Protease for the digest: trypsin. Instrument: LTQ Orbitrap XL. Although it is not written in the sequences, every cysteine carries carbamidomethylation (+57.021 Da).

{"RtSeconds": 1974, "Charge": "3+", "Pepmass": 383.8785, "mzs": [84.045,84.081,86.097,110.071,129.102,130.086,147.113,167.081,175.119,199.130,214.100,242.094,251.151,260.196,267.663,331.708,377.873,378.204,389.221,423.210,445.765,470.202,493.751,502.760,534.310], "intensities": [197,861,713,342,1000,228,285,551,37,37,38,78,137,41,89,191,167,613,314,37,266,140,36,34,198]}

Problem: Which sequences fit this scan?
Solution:
1. QMLDKHHLK: near certain

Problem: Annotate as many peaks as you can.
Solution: 129.102 y1-H2O; 84.081 imm(K-NH3); 86.097 imm(L/I); 378.204 precursor-NH3(3+); 110.071 imm(H); 389.221 y6(2+); 147.113 y1; 445.765 y7(2+); 130.086 y1-NH3; 534.310 y4; 84.045 imm(Q-NH3); 331.708 y5(2+); 377.873 precursor-H2O(3+); 470.202 b4-H2O; 251.151 int(HL); 267.663 y4(2+); 242.094 b2-H2O; 260.196 y2; 199.130 y3(2+); 493.751 b8-NH3(2+)

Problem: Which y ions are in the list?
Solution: y1, y2, y3, y4, y5, y6 and y7.